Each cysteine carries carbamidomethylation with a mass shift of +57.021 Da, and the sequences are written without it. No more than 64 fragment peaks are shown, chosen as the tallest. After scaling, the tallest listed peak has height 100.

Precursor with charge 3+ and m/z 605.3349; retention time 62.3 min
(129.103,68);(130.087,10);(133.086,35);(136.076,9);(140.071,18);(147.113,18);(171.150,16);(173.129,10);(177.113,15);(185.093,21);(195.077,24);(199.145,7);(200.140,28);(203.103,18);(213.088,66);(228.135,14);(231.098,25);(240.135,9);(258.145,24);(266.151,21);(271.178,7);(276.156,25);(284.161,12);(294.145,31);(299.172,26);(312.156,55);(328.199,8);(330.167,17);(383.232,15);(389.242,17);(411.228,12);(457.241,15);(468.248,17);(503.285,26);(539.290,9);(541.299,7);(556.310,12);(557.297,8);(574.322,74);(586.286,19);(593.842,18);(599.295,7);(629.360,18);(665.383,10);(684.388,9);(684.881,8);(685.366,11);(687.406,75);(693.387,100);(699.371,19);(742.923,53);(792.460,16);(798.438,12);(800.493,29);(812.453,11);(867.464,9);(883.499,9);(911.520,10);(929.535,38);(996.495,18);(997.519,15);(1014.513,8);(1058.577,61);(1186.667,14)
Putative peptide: ETVVGAAKEEIIANLEK - 99%
PTMs: none
Theoretical neutral mass: 1812.9833 Da
Precursor mass error: -0.2 ppm
Share of listed intensity explained: 75%
From protein: Thioredoxin H3 (TRX3, Q42403)
Residues: 94-110
Identified fragments:
147.11: y1
276.16: y2
389.24: y3
503.29: y4
574.32: y5
687.41: y6
800.49: y7
929.54: y8
1058.58: y9
1186.67: y10
593.84: y10^2
629.36: y11^2
693.39: y13^2
742.92: y14^2
792.46: y15^2
231.10: b2
330.17: b3
557.30: b6
1014.51: b10
129.10: y1-H2O
130.09: y1-NH3
258.15: y2-H2O
556.31: y5-H2O
911.52: y8-H2O
684.39: y13-H2O^2
684.88: y13-NH3^2
213.09: b2-H2O
312.16: b3-H2O
411.23: b4-H2O
468.25: b5-H2O
539.29: b6-H2O
867.46: b9-H2O
996.50: b10-H2O
203.10: a2
171.15: int VV-CO
199.15: int VV
200.14: int AK
228.14: int NL
271.18: int AAK
299.17: int IAN
328.20: int GAAK

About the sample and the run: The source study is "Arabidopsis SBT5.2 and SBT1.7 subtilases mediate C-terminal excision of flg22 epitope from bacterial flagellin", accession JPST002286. Recorded for this sample: organism: Arabidopsis thaliana; strain: Columbia; material: submerged culture medium; genotype: wild type; medium: B5 liquid medium with 1% sucrose; extract: Lys-C/trypsin digest. The protease used was trypsin. Instrument: Q Exactive, HCD.